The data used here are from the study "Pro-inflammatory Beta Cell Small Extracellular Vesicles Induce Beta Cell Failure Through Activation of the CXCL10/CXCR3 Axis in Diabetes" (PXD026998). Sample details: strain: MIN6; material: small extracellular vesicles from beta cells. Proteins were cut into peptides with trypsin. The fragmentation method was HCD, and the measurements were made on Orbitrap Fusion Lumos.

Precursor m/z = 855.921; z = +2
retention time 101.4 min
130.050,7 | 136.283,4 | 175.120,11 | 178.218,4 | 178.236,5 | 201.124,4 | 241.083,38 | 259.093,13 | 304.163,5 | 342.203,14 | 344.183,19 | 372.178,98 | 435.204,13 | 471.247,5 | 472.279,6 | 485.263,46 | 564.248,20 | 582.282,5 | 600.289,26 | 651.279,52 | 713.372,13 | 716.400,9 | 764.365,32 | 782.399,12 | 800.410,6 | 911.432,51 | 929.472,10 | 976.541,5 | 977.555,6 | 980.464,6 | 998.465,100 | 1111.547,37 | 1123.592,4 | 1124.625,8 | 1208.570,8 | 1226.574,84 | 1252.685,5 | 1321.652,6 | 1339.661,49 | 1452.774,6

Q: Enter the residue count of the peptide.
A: It has 14 residues.

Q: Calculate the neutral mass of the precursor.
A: 1709.827 Da, which is the difference m/z − 1.00728 multiplied by 2.

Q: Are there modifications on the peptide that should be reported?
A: Reportable modification: yes; acetylation on the N-terminus.

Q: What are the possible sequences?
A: (ac)-SEILDLSFLSEMER (confidence 99%)

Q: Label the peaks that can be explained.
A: 130.05: b1, 175.12: y1, 201.12: int(LS), 241.08: b2-18, 259.09: b2, 304.16: y2, 342.20: int(ILD), 344.18: a3, 372.18: b3, 435.20: y3, 471.25: int(EILD), 485.26: b4, 564.25: y4, 582.28: b5-18, 600.29: b5, 651.28: y5, 713.37: b6, 764.37: y6, 782.40: b7-18, 800.41: b7, 911.43: y7, 929.47: b8-18, 980.46: y8-18, 998.47: y8, 1111.55: y9, 1208.57: y10-18, 1226.57: y10, 1321.65: y11-18, 1339.66: y11

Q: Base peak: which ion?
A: The peak at m/z 998.465 is y8: the last 8 residues (SFLSEMER), charge 1+.

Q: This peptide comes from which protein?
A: Synaptotagmin-like protein 4 (Sytl4, Q9R0Q1), residues 2 to 15.

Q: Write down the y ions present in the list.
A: y1, y2, y3, y4, y5, y6, y7, y8, y9, y10 and y11.